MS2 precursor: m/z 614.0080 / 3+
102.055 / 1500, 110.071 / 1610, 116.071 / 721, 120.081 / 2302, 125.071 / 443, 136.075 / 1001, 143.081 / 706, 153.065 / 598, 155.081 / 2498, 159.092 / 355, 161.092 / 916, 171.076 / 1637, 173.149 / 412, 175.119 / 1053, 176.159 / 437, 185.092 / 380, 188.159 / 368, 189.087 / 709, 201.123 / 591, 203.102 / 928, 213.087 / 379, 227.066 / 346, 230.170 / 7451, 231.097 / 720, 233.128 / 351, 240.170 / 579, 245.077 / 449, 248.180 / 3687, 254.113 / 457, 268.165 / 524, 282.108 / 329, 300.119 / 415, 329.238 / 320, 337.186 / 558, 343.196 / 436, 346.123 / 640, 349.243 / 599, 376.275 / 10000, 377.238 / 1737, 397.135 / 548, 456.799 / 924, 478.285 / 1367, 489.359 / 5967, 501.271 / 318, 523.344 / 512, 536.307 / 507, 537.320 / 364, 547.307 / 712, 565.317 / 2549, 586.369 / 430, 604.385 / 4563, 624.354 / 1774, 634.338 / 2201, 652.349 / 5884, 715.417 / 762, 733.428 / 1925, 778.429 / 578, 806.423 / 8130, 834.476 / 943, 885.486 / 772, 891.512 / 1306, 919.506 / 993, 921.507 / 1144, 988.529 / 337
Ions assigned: 376.275 (y1 +K[TMT6plex]), 489.359 (y2 +L), 604.385 (y3 +D), 733.428 (y4 +E), 834.476 (y5 +T), 921.507 (y6 +S), 377.238 (b1 +[TMT6plex]-F), 478.285 (b2 +T), 565.317 (b3 +S), 652.349 (b4 +S), 806.423 (b6 +PG), 919.506 (b7 +L), 586.369 (y3-H2O), 715.417 (y4-H2O), 547.307 (b3-H2O), 634.338 (b4-H2O), 988.529 (b8-H2O), 349.243 (a1), 537.320 (a3), 624.354 (a4), 778.429 (a6), 891.512 (a7), 155.081 (int(PG)), 161.092 (int(TS-CO)), 171.076 (int(TS-H2O)), 185.092 (int(SP)), 189.087 (int(TS)), 201.123 (int(LS)), 203.102 (int(TE-CO)), 213.087 (int(TE-H2O)), 227.066 (int(ED-H2O)), 231.097 (int(TE)), 245.077 (int(ED)), 268.165 (int(PGL)), 346.123 (int(TED)), 102.055 (immonium E), 120.081 (immonium F), 230.170 (tag ion)
Best match: [TMT6plex]-FTSSPGLSTEDLK[TMT6plex] [very high, 99%]
Modified residues: a TMT 6/10/11-plex tag on the N-terminus and a TMT 6/10/11-plex tag on K13 | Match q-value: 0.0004 | Source protein: Peripheral plasma membrane protein CASK (Cask, O70589) | Species: Mus musculus | Observed mass: 1839.002 Da

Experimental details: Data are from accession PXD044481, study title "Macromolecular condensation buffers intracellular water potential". Sample origin: Mus musculus. The peptides result from digestion with trypsin. Which instrument and fragmentation? Q Exactive and HCD.